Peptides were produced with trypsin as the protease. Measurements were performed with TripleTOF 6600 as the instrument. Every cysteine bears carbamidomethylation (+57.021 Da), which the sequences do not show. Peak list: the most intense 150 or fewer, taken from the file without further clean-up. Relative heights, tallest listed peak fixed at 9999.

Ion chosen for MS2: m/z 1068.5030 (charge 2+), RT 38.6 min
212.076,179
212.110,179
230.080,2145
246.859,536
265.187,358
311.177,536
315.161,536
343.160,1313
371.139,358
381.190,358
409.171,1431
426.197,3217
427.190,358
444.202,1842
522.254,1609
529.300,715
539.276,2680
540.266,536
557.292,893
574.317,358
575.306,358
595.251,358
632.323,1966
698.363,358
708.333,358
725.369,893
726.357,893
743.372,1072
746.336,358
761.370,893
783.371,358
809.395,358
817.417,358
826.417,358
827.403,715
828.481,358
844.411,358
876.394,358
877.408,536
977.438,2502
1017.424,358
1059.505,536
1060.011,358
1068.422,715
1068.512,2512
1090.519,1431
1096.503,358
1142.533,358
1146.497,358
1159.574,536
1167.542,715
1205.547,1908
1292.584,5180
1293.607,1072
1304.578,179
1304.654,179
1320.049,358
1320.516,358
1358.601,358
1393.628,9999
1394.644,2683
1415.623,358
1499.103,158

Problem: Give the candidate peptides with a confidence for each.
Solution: DNLTLWTSDITDEGADEIK (0.99)

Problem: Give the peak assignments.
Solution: 230.08: b(2); 315.16: a(3); 343.16: b(3); 426.20: b(4)-H2O; 427.19: b(4)-NH3; 444.20: b(4); 529.30: a(5); 539.28: b(5)-H2O; 540.27: b(5)-NH3; 557.29: b(5); 575.31: y(5); 632.32: y(6); 725.37: b(6)-H2O; 726.36: b(6)-NH3; 743.37: b(6); 761.37: y(7); 826.42: b(7)-H2O; 827.40: b(7)-NH3; 844.41: b(7); 876.39: y(8); 977.44: y(9); 1059.51: precursor-H2O²⁺; 1060.01: precursor-H2O²⁺ iso1; 1090.52: y(10); 1142.53: b(10)-NH3; 1159.57: b(10); 1205.55: y(11); 1292.58: y(12); 1358.60: b(12)-NH3; 1393.63: y(13)